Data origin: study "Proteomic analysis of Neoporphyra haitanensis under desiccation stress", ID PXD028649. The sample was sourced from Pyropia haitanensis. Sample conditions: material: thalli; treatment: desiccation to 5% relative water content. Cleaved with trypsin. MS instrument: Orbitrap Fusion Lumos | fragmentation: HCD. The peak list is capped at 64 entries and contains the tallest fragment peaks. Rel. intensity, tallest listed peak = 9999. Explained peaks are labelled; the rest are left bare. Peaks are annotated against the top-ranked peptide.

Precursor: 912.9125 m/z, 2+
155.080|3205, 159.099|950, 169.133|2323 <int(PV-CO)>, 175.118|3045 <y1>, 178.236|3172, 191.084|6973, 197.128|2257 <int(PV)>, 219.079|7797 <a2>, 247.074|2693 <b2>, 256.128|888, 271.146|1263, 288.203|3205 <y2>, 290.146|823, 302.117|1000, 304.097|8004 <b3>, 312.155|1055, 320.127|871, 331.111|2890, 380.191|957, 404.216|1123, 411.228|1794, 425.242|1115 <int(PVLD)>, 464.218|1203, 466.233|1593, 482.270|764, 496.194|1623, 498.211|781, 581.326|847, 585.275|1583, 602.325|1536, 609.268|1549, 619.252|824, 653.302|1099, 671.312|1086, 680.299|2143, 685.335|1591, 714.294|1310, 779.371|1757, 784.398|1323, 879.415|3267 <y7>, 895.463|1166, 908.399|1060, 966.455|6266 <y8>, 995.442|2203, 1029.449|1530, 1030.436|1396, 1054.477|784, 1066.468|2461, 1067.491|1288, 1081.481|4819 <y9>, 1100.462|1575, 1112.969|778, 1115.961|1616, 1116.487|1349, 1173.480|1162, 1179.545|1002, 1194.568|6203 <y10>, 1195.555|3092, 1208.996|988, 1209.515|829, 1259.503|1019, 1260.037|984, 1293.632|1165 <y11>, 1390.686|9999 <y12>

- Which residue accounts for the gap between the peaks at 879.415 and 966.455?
  The spacing of 87.040 matches serine (S), whose residue mass is 87.032.

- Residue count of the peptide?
  Residues: 16.

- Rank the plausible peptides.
  DMGMPVLDSPEYSDLR (very high, 99%)

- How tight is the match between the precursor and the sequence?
  The calculated m/z comes out at 912.9108, for an error of +1.9 ppm.

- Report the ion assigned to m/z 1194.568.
  The peak at m/z 1194.568 is y10: the last 10 residues (LDSPEYSDLR), charge 1+.